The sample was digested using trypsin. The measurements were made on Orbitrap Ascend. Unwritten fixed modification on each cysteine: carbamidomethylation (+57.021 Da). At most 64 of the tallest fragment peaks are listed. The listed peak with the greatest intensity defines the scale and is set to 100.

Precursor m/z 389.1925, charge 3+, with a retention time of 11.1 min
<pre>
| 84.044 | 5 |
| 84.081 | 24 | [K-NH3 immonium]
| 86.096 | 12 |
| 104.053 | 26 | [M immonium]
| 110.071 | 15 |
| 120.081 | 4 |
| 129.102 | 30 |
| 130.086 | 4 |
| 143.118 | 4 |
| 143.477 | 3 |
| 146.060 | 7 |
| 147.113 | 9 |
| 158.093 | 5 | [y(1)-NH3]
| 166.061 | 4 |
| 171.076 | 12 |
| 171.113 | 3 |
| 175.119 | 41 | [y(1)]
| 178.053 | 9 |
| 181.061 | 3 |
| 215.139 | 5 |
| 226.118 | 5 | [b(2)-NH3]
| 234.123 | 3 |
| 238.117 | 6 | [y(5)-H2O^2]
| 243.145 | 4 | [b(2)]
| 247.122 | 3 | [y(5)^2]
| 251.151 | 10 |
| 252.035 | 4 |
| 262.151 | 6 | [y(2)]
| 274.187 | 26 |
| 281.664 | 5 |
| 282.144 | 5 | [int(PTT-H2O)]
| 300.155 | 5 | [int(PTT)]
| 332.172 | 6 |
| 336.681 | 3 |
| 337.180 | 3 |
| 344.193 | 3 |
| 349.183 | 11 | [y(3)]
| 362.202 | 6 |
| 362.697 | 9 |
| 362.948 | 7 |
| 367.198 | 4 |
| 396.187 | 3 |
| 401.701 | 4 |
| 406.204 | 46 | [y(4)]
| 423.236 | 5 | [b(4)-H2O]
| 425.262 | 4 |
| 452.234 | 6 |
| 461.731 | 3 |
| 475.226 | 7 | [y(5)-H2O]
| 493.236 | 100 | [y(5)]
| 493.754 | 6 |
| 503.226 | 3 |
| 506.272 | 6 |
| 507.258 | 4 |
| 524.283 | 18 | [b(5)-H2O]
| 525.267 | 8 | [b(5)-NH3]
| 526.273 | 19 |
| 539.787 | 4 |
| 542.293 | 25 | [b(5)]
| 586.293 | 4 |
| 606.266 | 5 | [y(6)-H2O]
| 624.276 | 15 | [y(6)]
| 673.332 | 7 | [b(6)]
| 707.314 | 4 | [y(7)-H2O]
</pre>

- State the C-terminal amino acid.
  Arginine (R)

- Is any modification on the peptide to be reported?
  No modification to report.

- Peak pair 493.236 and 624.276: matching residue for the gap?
  Here the gap is 131.040, a match for methionine (M) with its residue mass of 131.040.

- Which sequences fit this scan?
  KNPTTMSGSSR (confidence 99%)

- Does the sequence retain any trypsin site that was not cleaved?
  Yes, 1; the enzyme did not cut after K1.